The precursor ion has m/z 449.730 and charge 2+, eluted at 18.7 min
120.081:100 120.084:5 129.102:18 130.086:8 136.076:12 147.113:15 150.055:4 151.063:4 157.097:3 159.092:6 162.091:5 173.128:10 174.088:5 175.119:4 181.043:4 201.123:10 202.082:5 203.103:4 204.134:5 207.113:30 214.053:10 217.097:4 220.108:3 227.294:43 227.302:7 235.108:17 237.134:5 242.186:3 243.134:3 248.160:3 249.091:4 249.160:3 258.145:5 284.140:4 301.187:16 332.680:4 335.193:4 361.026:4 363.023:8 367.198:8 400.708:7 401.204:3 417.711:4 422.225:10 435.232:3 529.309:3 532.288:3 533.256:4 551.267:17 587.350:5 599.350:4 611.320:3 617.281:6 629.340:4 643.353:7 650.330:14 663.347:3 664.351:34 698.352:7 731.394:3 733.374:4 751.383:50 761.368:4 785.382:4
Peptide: FSIESSTK (prob. 0.99)
PTMs: none; Formula: C39H63N9O15; Theoretical neutral mass: 897.4444 Da; Backbone bonds with an ion: 7 of 7; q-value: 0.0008; Protein: Apolipoprotein B-100 (APOB, P04114); Residues: 3490-3497; Protein's organism: Homo sapiens; Peptide ends: one end was not made by the enzyme
Peak labels:
ion	m/z
immonium F	120.081
y(1)-H2O	129.102
y(1)-NH3	130.086
y(1)	147.113
internal SI-CO	173.128
internal SI	201.123
y(4)-NH3^2+	203.103
a(2)	207.113
b(2)-H2O	217.097
b(2)	235.108
internal IE	243.134
y(2)	248.160
y(6)^2+	332.680
y(3)	335.193
y(4)	422.225
y(5)-H2O	533.256
y(5)	551.267
y(6)	664.351
y(7)-H2O	733.374
y(7)	751.383

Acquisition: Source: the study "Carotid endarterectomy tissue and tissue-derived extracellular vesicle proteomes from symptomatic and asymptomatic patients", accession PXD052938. Sampled organism(s): Homo sapiens. Proteolysis was carried out with trypsin. Run on Orbitrap Exploris 480, fragmented with HCD.